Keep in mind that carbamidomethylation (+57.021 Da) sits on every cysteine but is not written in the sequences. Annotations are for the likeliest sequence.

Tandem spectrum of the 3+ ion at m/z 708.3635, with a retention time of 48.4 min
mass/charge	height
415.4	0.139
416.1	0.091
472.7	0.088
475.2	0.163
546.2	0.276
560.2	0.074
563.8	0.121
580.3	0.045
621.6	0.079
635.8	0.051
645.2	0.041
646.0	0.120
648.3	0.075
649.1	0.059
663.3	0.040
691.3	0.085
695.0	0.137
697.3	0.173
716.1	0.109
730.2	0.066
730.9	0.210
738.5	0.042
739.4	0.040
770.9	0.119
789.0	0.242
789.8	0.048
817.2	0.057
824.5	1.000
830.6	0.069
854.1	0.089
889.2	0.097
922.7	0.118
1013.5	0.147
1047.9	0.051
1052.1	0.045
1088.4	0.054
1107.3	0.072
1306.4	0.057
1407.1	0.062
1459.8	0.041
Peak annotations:
y4	475.2
y5 +A	546.2
y7 +AV	716.1
y8 +T	817.2
y14^2	697.3
b5	560.2
b7 +AV	730.2
b8^2 +T	416.1
b11 +DAA	1088.4
b13 +AF	1306.4
b17^2	824.5
b18^2 +E	889.2
b15-H2O^2	730.9
Interpretation: M(+15.99)LADLAVTDAAAFTAVAEQAK
Probability: 90%
Chemical formula: C92H151N23O32S; Theoretical neutral mass: 2122.0616 Da; Precursor mass error: +3.3 ppm; Share of listed intensity explained: 52%; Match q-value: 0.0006; Protein: Large ribosomal subunit protein bL20 (rplT, A0A2T5IQY7); Organism: Trichococcus patagoniensis; Measured neutral mass: 2122.069 Da; Residues the ladder does not order: M1-L5, A6-V7, D9-A11, A12-F13, A15-V16, Q19-K21

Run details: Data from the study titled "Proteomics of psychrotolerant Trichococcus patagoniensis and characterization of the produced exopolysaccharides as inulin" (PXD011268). Species sampled: Trichococcus patagoniensis. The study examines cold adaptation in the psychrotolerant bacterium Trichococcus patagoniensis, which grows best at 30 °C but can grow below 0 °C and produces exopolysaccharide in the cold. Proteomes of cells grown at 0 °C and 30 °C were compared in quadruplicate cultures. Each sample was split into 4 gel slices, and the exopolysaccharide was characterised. Cells lysed by French press; 40 µg protein run briefly on SDS gel, Coomassie stained, reduced and carbamidomethylated, cut into 4 slices, in-gel trypsin digestion; nanoLC–LTQ-Orbitrap XL MS/MS. The sample: strain: DSM 18806T; material: cells; treatment: growth at 30 °C; extract: French press lysate, in-gel tryptic digest; fraction: gel slice d. Digestion enzyme: trypsin. MS2 fragmentation method: CID. The fragment scans are low resolution (about ±0.5 m/z).